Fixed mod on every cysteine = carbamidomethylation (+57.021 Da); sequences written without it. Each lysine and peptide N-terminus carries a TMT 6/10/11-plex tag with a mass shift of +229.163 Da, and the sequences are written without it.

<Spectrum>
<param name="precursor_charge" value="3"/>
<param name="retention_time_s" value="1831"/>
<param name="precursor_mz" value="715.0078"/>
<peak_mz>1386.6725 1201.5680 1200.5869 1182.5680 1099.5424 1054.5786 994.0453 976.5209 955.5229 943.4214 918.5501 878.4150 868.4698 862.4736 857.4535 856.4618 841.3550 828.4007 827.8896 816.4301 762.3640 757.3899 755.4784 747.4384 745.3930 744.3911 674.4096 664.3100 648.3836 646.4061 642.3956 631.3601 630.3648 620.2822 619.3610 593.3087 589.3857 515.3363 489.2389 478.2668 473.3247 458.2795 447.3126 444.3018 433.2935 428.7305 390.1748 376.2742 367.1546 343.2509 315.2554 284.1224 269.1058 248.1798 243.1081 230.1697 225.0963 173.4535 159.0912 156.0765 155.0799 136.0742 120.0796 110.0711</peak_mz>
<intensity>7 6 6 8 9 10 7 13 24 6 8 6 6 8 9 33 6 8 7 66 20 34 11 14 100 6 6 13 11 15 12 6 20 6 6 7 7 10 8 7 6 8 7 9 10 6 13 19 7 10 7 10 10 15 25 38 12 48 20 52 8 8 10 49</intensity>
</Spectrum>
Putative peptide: ITADDAPGETWHMVFSH
Confidence in the match: 0.99
Mods: only the fixed ones
Formula: C93[13C]4H140N23[15N]O29S
Error: -1.3 ppm
Intensity explained: 56%
Bonds covered: 14 of 16
Measured neutral mass: 2142.002 Da
Order taken from the database: P7-E9
Fragment ions: y1 at 156.0765, y2 at 243.1081, y3 at 390.1748, y4 at 489.2389, y5 at 620.2822, y7 at 943.4214, b1 at 343.2509, b2 at 444.3018, b3 at 515.3363, b4 at 630.3648, b5 at 745.3930, b6 at 816.4301, b9 at 1099.5424, b10 at 1200.5869, b11 at 1386.6725, b12^2+ at 762.3640, b13^2+ at 827.8896, y2-H2O at 225.0963, y15-H2O^2+ at 841.3550, b10-H2O at 1182.5680, a1 at 315.2554, PG internal at 155.0799, HM internal at 269.1058, DAP internal at 284.1224, immonium H at 110.0711, immonium F at 120.0796, immonium W at 159.0912, whole tag at 230.1697

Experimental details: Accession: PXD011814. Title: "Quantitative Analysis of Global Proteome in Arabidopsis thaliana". The origin of the sample is Arabidopsis thaliana. Proteolysis: trypsin. Instrument and fragmentation method: Q Exactive, HCD.